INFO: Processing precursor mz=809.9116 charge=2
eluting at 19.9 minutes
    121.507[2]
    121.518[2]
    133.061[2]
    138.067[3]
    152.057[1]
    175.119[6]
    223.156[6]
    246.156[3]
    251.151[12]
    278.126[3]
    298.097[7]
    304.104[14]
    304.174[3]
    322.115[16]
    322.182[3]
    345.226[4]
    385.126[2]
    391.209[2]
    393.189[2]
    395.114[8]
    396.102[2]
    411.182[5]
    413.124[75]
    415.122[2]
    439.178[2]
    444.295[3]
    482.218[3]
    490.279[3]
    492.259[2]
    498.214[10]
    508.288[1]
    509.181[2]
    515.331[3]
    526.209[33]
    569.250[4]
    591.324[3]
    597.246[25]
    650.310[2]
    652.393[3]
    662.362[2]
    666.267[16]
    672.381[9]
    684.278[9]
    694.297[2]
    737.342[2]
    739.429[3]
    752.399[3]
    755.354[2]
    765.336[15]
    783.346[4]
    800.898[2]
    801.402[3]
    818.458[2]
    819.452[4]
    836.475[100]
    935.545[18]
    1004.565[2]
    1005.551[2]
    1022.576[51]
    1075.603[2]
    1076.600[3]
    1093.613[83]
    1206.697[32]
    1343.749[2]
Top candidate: DC[+57.0215]HLASVPSHAVVAR (99%)
Theoretical neutral mass: 1617.8046 Da; Precursor mass error: +2.5 ppm; Observed mass: 1617.809 Da; Order not fixed by the main ion series: none
Peaks accounted for:
    121.507[2] (none)
    121.518[2] (none)
    133.061[2] (none)
    138.067[3] (none)
    152.057[1] (none)
    175.119[6] (y1)
    223.156[6] (internal HL-CO)
    246.156[3] (y2)
    251.151[12] (internal HL)
    278.126[3] (none)
    298.097[7] (internal C[+57.0215]H)
    304.104[14] (none)
    304.174[3] (none)
    322.115[16] (none)
    322.182[3] (none)
    345.226[4] (y3)
    385.126[2] (a3)
    391.209[2] (none)
    393.189[2] (internal PSHA)
    395.114[8] (b3-H2O)
    396.102[2] (none)
    411.182[5] (internal C[+57.0215]HL)
    413.124[75] (b3)
    415.122[2] (none)
    439.178[2] (none)
    444.295[3] (y4)
    482.218[3] (internal C[+57.0215]HLA)
    490.279[3] (none)
    492.259[2] (internal PSHAV)
    498.214[10] (a4)
    508.288[1] (none)
    509.181[2] (none)
    515.331[3] (y5)
    526.209[33] (b4)
    569.250[4] (a5)
    591.324[3] (internal PSHAVV)
    597.246[25] (b5)
    650.310[2] (none)
    652.393[3] (y6)
    662.362[2] (none)
    666.267[16] (b6-H2O)
    672.381[9] (y13++)
    684.278[9] (b6)
    694.297[2] (none)
    737.342[2] (none)
    739.429[3] (y7)
    752.399[3] (y14++)
    755.354[2] (a7)
    765.336[15] (b7-H2O)
    783.346[4] (b7)
    800.898[2] (p-H2O++)
    801.402[3] (p-NH3++)
    818.458[2] (y8-H2O)
    819.452[4] (y8-NH3)
    836.475[100] (y8)
    935.545[18] (y9)
    1004.565[2] (y10-H2O)
    1005.551[2] (y10-NH3)
    1022.576[51] (y10)
    1075.603[2] (y11-H2O)
    1076.600[3] (none)
    1093.613[83] (y11)
    1206.697[32] (y12)
    1343.749[2] (y13)

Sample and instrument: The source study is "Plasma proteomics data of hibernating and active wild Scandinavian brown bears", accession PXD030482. In terms of species, the sample is from Ursus arctos arctos. Plasma proteomics of wild subadult Scandinavian brown bears sampled during hibernation (winter) and in the active state (summer). Paired winter and summer samples from the same bears allow identification of proteins linked to hibernation physiology. Recorded for this sample: material: blood plasma (EDTA); extract: 50K MWCO filter permeate. Protein cleavage by trypsin. The mass spectrometer used was Q Exactive HF, with HCD as the fragmentation method.